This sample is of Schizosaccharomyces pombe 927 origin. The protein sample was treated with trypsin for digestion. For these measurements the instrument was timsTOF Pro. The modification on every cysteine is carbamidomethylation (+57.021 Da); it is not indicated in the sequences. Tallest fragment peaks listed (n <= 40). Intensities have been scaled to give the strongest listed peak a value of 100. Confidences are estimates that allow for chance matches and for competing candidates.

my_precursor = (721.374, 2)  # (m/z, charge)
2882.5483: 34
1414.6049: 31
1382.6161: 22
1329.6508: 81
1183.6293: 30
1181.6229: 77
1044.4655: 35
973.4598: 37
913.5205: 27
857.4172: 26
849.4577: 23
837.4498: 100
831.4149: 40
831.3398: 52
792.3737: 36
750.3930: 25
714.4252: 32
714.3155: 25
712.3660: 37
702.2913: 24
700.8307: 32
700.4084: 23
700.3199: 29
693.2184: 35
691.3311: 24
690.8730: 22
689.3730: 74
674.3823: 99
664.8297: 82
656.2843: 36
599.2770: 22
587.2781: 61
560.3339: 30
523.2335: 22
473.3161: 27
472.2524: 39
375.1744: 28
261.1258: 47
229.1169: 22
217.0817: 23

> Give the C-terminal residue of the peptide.
K = lysine.

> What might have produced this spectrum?
IM[Oxidation]GSSLYNSQVVK (very strong, 99%)

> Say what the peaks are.
b2 (261.1258); y4 (473.3161); y5 (560.3339); b6-H2O (587.2781); y12^2+ (664.8297); y6 (674.3823); parent-CH4SO^2+ (689.3730); parent-H2O^2+ (712.3660); y7 (837.4498); y11 (1181.6229)

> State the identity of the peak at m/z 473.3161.
The signal at m/z 473.3161 corresponds to y4, namely the last 4 residues (QVVK), charge 1+.

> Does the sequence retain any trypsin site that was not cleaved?
None were missed.

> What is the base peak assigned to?
The peak at m/z 837.4498 is assigned to y7, which represents the last 7 residues (YNSQVVK), charge 1+.